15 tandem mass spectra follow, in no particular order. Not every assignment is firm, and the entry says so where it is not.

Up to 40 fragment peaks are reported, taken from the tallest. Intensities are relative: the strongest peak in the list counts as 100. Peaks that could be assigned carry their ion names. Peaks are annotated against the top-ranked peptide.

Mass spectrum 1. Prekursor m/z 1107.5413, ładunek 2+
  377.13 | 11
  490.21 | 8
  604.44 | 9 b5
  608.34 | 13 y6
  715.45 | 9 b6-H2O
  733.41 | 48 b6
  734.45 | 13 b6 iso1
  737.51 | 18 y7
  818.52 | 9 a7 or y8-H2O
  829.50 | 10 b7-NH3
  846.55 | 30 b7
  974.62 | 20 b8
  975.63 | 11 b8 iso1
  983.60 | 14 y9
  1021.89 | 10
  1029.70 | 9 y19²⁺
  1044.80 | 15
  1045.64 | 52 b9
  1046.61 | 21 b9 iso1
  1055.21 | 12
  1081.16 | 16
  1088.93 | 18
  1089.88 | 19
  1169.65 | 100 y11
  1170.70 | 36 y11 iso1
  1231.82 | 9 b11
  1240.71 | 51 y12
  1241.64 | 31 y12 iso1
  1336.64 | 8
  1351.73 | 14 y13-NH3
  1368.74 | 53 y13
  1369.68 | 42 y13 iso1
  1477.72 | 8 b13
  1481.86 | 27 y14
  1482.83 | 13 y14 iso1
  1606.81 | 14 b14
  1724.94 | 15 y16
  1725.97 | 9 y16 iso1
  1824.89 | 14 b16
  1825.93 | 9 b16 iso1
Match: [+57.0215]-VYGLNEIQAGEM[+15.9949]VEFASGVK
Match confidence: 0.90
Theoretical neutral mass: 2213.0674 Da
Backbone bonds with an ion: 11 of 19

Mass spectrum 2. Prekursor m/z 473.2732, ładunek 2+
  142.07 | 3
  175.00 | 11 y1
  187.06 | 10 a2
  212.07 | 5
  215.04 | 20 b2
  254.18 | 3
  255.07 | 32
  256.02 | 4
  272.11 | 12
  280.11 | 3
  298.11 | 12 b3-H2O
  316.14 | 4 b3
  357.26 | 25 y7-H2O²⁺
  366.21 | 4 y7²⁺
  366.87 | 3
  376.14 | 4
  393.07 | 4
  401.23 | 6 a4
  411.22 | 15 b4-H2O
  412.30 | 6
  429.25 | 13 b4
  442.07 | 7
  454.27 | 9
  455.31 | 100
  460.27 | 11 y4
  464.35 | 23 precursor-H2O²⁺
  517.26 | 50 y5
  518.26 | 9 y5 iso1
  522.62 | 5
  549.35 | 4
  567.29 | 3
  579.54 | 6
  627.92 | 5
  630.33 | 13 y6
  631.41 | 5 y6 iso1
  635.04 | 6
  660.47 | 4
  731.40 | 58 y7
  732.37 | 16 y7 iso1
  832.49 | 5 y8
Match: ITTLGN[+0.9840]GLR
Match confidence: 0.90
Theoretical neutral mass: 944.5291 Da
Backbone bonds with an ion: 6 of 8

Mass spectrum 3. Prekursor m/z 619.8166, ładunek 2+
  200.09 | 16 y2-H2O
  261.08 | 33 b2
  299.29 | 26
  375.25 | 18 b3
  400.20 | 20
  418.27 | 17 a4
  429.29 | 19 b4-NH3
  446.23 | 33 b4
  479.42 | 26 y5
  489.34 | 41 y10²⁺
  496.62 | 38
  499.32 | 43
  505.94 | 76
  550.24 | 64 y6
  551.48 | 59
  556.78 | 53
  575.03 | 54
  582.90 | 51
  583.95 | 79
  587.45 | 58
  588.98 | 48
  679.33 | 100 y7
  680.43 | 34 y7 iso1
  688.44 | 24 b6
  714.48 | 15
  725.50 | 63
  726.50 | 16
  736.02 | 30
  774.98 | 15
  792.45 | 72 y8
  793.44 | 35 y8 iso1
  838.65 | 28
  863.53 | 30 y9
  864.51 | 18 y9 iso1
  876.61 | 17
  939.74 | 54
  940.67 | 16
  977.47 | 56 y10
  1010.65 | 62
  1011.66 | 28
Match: FLNALEAM[+15.9949]GGAK as its M+1 isotope
Match confidence: 0.99
Theoretical neutral mass: 1236.6173 Da
Backbone bonds with an ion: 6 of 11

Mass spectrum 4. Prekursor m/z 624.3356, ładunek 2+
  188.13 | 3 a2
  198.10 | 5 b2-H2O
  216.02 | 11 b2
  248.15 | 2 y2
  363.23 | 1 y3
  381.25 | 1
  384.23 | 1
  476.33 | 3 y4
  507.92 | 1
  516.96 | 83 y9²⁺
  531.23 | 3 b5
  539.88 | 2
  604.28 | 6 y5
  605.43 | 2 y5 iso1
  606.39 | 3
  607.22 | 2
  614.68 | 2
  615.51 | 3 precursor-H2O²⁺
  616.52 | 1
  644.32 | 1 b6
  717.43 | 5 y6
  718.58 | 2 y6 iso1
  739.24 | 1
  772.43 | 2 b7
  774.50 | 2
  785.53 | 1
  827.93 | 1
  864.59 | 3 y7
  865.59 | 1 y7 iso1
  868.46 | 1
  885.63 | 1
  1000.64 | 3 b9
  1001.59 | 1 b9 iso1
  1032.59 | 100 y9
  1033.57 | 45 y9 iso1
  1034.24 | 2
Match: [+57.0215]-SAPAFIQLDTK
Match confidence: 0.65
Next best: another sequence or form - 0.35

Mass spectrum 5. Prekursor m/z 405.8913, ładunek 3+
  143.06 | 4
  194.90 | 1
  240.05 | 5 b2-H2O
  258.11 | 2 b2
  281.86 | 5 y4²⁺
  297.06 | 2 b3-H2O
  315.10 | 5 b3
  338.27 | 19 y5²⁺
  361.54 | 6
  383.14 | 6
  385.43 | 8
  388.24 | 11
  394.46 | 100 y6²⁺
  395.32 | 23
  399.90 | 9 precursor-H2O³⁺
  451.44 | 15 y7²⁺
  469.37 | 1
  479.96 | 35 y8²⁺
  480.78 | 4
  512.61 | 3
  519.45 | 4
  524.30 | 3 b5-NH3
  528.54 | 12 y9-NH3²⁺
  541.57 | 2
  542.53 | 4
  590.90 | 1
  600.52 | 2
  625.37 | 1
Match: [+27.9949]-DNGLLLHIHR
Match confidence: 0.85
Next best: another sequence or form - 0.15
Theoretical neutral mass: 1214.6520 Da
Backbone bonds with an ion: 5 of 9

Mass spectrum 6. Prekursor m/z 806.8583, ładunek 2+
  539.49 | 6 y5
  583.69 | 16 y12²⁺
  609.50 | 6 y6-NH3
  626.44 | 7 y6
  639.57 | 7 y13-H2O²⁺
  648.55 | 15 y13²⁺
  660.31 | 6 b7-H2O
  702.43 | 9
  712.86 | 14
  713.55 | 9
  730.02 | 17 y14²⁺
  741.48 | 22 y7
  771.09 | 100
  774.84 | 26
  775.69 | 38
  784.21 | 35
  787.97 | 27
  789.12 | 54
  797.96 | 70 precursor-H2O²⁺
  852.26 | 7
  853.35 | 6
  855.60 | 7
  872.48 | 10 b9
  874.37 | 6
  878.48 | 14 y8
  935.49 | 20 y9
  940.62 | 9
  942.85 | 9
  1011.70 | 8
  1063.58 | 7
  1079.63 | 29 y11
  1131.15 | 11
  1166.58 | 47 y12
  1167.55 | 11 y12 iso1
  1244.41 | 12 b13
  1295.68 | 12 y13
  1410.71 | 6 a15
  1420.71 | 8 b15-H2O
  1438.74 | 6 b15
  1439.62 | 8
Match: GPYESGSGHS[+27.9949]SGLGHR
Match confidence: 0.75
Next best: GPYESGSGHSS[+27.9949]GLGHR - 0.10
Same sequence; the site is what is uncertain.
Source protein: Hornerin (HRNR, Q86YZ3)

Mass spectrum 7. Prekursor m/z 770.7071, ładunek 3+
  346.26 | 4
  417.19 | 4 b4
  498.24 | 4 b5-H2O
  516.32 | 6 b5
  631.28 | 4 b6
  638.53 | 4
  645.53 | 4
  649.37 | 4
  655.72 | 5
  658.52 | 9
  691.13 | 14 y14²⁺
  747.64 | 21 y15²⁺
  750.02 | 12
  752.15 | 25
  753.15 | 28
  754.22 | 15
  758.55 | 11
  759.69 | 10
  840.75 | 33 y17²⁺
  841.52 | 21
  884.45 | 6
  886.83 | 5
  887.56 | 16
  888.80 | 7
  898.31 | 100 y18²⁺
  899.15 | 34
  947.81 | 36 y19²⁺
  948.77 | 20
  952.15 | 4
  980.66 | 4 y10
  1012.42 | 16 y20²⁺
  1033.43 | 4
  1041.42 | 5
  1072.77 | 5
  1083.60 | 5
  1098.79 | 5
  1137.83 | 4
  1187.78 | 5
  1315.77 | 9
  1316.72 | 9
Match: N[+0.9840]GDEVDGELGETLIIEVHAGGGK
Match confidence: 0.80
Next best: another sequence or form - 0.20

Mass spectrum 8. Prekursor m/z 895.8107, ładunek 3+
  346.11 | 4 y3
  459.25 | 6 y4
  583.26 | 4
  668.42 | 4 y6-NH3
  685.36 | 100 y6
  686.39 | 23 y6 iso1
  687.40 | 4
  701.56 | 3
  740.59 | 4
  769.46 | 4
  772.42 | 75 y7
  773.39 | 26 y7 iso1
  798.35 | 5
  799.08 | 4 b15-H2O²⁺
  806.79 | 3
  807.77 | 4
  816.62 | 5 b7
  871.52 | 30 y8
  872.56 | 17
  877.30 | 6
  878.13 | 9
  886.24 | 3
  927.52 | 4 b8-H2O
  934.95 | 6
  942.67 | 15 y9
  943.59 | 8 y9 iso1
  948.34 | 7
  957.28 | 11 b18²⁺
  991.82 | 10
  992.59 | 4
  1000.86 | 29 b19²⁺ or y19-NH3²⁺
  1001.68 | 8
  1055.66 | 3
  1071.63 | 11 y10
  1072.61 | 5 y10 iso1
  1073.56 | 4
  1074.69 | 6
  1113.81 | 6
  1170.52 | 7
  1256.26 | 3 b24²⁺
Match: VNKVDLFEN[+0.9840]GTIAIVEAVSPELGNR
Match confidence: 0.80
Next best: VN[+0.9840]KVDLFENGTIAIVEAVSPELGNR - 0.10
Source protein: AAA+ ATPase domain-containing protein (D5086_0000303360, A0A4U5MNK9)
Location: 114-138

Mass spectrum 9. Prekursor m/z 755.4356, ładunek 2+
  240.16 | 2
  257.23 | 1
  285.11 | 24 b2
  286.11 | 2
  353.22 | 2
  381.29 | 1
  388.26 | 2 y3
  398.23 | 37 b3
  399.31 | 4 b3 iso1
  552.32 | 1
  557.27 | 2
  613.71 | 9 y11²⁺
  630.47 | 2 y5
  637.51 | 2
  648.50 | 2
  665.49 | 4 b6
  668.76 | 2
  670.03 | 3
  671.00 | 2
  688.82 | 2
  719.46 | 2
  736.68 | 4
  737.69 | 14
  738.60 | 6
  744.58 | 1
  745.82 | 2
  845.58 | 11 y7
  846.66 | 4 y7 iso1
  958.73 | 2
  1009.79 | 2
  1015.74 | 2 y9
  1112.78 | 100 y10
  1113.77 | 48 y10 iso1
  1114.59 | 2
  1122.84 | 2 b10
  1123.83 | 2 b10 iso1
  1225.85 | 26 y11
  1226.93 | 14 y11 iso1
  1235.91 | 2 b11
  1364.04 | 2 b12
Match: [+57.0215]-VQLPGLSQELLQK
Match confidence: 0.70
Next best: another sequence or form - 0.30

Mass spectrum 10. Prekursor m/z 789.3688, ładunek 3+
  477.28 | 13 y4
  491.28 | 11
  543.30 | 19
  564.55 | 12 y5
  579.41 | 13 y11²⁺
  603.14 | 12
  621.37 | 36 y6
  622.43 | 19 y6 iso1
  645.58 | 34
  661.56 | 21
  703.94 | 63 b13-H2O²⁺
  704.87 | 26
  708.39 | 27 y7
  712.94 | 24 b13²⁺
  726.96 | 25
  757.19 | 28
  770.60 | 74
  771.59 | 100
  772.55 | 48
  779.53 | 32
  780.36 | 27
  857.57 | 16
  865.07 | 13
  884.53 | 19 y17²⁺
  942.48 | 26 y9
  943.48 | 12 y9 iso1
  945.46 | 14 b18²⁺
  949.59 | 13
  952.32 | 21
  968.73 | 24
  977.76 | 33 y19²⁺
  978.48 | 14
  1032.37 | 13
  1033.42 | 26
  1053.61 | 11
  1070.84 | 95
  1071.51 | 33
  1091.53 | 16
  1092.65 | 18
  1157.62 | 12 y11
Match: [+57.0215]-LLEGEDAHLSSSQFSSGSQSSR
Match confidence: 0.25
Next best: LLE[+57.0215]GEDAHLSSSQFSSGSQSSR - 0.05; LLEGE[+57.0215]DAHLSSSQFSSGSQSSR - 0.05; another sequence or form - 0.65
Same sequence; the site is what is uncertain.

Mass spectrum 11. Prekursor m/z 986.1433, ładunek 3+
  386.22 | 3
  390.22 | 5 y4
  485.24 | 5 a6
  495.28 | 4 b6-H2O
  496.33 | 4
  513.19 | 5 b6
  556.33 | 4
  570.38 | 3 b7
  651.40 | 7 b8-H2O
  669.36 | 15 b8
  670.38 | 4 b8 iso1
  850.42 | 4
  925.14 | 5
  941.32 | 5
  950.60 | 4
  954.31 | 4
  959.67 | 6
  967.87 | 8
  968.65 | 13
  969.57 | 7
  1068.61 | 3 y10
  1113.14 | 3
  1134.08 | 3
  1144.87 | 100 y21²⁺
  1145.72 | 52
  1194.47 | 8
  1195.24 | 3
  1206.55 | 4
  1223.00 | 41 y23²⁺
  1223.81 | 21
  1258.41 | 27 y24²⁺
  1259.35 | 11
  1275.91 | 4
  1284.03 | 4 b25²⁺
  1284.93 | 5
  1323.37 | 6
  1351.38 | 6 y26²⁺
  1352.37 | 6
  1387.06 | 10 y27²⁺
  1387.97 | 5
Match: AIAGEAGVPFFSISGSEFVEM[+15.9949]FVGVGASR plus a sodium ion in place of a proton (+21.982 Da), site not determined
Match confidence: 0.40
Next best: another sequence or form - 0.60

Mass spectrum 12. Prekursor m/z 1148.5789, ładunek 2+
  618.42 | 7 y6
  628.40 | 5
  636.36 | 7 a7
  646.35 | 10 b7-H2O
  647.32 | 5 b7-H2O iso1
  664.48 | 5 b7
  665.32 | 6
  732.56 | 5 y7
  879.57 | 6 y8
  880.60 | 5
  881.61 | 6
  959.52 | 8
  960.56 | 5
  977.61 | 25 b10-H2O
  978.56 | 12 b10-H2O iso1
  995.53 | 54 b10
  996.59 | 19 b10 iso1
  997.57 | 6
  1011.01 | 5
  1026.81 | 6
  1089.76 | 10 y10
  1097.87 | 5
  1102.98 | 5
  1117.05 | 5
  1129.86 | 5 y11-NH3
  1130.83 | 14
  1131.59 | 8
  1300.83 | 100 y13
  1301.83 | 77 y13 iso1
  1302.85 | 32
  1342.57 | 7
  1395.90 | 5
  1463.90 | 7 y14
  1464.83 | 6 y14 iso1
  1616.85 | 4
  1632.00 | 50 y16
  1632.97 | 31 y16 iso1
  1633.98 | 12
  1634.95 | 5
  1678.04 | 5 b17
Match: YLGGSGEPAYPGGPLFNPLGFGK as its M+1 isotope
Match confidence: 0.90
Theoretical neutral mass: 2294.1372 Da
Backbone bonds with an ion: 7 of 22

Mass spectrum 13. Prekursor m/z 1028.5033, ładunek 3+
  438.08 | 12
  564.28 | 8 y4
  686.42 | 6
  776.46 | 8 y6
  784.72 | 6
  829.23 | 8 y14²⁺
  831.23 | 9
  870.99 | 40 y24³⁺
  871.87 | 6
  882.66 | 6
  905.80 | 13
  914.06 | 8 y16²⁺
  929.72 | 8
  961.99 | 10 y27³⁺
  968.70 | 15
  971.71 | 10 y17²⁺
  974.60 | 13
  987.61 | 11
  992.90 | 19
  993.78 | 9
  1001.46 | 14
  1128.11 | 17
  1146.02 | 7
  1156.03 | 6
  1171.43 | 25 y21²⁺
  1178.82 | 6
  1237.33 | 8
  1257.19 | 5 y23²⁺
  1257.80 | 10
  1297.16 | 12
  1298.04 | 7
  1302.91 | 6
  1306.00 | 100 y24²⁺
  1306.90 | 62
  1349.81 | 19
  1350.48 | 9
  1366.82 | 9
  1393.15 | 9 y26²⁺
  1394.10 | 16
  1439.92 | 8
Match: VTVSSPGDSPNTDGIHITQSTNVVLQDC[+71.0371]K
Match confidence: 0.30
Next best: another sequence or form - 0.70

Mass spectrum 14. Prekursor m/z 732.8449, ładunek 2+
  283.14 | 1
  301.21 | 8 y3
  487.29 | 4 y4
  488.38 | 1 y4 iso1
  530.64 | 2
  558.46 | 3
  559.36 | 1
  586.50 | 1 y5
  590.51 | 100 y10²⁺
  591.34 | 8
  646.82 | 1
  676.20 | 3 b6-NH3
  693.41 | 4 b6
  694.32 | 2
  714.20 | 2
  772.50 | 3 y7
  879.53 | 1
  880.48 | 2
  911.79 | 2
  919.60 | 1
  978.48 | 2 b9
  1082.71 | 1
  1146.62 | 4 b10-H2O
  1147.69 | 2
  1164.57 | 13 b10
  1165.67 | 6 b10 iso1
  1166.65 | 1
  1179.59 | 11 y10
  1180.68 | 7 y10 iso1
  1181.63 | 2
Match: N[+0.9840]GIPYM[+15.9949]GEVWPGK
Match confidence: 0.98
Theoretical neutral mass: 1463.6755 Da
Backbone bonds with an ion: 5 of 12

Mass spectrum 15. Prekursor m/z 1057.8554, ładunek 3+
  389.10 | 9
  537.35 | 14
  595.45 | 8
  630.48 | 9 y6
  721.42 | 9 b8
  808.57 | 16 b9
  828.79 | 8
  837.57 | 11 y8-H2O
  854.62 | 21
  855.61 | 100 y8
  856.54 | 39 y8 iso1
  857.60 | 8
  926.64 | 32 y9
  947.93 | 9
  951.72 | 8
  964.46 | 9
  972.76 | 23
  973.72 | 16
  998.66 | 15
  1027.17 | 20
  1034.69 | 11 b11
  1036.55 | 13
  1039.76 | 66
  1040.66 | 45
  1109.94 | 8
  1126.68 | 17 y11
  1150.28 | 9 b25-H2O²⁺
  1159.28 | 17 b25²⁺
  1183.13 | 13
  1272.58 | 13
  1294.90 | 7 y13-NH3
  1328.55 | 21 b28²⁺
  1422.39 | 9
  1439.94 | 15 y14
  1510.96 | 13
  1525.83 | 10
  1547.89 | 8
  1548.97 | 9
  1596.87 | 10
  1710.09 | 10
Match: ALPAPAEASPEPAAADSSVQNAEAAPQIN[+0.9840]SAPK
Match confidence: 0.50
Next best: ALPAPAEASPEPAAADSSVQNAEAAPQ[+0.9840]INSAPK - 0.30; another sequence or form - 0.20
Same sequence; the site is what is uncertain.

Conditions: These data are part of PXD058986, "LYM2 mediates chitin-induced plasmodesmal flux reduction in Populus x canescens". The sample was prepared from Populus tremula x Populus alba. The study asks whether poplar LYM2 paralogs and PcLYM2-2 splice variants are made as proteins and bind chitin. Leaf protein extracts of soil-grown grey poplar were enriched on chitin magnetic beads, and the pull-downs were separated by SDS-PAGE, digested in-gel and analysed by LC-MS/MS; there is no control group. Enzymatic digestion was performed using trypsin. These spectra were measured on LTQ Orbitrap Velos. MS2 resolution: low (0.5 m/z tolerance).